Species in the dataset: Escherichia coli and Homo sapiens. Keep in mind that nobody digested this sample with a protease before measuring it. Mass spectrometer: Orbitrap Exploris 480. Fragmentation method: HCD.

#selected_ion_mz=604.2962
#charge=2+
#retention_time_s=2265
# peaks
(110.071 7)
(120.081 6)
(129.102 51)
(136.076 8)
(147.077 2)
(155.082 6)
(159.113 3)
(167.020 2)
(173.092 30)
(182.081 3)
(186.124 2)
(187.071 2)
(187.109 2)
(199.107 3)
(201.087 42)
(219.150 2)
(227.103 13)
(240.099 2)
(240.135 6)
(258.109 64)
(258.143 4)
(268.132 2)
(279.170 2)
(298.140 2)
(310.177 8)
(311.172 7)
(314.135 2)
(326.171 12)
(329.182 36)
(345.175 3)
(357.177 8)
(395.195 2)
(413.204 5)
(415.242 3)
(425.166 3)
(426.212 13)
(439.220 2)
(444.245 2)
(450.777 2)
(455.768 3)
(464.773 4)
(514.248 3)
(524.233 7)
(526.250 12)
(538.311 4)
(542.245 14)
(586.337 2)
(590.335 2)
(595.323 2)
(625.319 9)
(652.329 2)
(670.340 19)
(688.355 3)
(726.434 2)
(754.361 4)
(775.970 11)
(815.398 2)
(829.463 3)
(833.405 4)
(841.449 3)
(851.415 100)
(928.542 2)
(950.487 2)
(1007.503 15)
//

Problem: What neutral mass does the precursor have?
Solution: 1206.578 Da. Working: subtract the proton mass 1.00728 from the m/z, then multiply by 2.

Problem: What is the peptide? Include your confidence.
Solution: AEGVPEVSEKY
Conf.: 0.99

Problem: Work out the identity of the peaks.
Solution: 182.08: y1, 310.18: y2, 439.22: y3, 526.25: y4, 625.32: y5, 754.36: y6, 851.42: y7, 426.21: y7²⁺, 950.49: y8, 1007.50: y9, 201.09: b2, 258.11: b3, 357.18: b4, 833.41: y7-H2O, 240.10: b3-H2O, 173.09: a2, 329.18: a4, 159.11: internal VS-CO, 187.07: internal EG, 187.11: internal VS, 199.11: internal PE-CO, 227.10: internal PE, 240.14: internal EK-H2O, 258.14: internal EK, 326.17: internal VPE, 345.18: internal SEK, 413.20: internal PEVS, 444.25: internal VSEK, 542.25: internal PEVSE, 670.34: internal PEVSEK, 136.08: immonium Y